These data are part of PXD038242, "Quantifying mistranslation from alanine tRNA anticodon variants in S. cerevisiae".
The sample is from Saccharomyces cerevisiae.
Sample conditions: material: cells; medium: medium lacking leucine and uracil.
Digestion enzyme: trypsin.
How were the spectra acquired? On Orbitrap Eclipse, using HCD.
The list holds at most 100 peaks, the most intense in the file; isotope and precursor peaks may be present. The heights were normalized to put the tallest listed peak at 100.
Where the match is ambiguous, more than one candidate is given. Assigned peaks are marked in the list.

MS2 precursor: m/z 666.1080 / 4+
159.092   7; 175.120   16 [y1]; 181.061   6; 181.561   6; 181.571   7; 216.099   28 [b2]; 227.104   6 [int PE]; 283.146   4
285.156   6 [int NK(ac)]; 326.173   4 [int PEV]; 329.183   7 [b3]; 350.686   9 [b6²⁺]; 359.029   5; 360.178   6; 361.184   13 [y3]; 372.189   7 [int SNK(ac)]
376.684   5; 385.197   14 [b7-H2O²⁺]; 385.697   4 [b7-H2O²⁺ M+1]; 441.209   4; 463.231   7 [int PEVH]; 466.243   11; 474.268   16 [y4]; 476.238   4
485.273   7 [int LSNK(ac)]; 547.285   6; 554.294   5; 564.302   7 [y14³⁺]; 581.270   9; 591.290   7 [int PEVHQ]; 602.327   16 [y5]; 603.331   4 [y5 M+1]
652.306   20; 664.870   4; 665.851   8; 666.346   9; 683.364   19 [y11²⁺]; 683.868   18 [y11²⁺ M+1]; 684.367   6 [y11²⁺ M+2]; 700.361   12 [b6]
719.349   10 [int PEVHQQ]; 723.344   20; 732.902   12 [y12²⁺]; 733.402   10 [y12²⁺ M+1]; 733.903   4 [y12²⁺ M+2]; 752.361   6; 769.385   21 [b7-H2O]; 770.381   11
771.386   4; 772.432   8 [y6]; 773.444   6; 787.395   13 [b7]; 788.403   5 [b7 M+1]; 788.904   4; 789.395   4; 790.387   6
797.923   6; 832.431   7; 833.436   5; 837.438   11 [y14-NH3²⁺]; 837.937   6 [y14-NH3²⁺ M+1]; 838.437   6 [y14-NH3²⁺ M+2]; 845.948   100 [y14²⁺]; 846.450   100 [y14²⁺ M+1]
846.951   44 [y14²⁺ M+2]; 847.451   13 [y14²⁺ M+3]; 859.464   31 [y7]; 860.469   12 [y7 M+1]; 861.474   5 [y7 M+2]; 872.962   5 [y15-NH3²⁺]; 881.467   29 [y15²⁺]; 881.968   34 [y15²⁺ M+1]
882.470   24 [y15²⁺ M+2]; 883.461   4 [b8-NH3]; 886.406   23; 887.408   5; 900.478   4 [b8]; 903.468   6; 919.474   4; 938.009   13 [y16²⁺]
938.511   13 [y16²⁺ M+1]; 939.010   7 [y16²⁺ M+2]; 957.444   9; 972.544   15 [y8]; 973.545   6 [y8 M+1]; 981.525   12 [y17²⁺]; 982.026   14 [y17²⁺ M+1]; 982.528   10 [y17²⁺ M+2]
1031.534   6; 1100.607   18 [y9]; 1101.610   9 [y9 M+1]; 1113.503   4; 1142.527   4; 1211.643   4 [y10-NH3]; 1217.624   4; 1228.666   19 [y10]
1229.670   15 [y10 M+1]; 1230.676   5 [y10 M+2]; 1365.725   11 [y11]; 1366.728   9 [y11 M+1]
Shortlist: {"SQLSNK(ac)SLAPEVHQQISK(ac)QLADR": "90%"}
Molecular formula: C113H189N35O39; Calculated monoisotopic mass: 2660.3882 Da; Bonds covered: 17 of 22; Protein: Acetyl-CoA carboxylase (ACC1, Q00955); Organism: Saccharomyces cerevisiae; Neutral mass: 2660.403 Da